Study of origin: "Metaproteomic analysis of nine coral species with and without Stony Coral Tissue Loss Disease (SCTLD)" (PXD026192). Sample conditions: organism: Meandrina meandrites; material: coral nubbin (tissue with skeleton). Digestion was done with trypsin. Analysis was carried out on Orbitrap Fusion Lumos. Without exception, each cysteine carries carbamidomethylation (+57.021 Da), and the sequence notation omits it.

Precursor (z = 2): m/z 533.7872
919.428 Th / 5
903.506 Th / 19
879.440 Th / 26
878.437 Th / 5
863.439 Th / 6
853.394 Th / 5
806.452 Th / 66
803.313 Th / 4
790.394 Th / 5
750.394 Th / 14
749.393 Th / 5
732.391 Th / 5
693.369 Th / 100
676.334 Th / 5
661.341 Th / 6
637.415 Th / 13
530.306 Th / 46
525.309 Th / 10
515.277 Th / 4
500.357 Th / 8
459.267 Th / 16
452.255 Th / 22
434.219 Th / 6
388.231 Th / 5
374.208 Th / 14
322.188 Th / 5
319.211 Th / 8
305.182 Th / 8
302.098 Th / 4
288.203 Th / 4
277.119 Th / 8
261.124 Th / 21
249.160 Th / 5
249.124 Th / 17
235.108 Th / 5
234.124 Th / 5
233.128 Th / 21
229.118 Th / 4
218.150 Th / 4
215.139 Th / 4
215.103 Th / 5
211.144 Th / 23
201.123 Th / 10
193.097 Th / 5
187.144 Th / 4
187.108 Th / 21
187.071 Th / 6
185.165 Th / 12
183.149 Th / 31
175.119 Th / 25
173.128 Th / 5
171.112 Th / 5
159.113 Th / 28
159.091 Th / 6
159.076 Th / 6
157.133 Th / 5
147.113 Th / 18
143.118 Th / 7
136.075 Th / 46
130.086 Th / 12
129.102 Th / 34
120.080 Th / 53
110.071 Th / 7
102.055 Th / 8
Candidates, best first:
  YPLYAAVNR: confident, 99%
Modifications: none; Error: -0.8 ppm; Matched intensity: 52%; Backbone bonds with an ion: 7 of 8; Neutral mass: 1065.560 Da; Specificity: one end was not made by the enzyme
Fragment annotation: y6 at 693.369 | y7 at 806.452 | immonium Y at 136.075 | y5 at 530.306 | int(PL-CO) at 183.149 | y1 at 175.119 | int(PL) at 211.144 | y8²⁺ at 452.255 | b2 at 261.124 | a2 at 233.128 | y8 at 903.506 | y4 at 459.267 | b3 at 374.208 | int(AV-CO) at 143.118 | b6-H2O at 661.341 | int(AV) at 171.112 | y3 at 388.231 | int(YA) at 235.108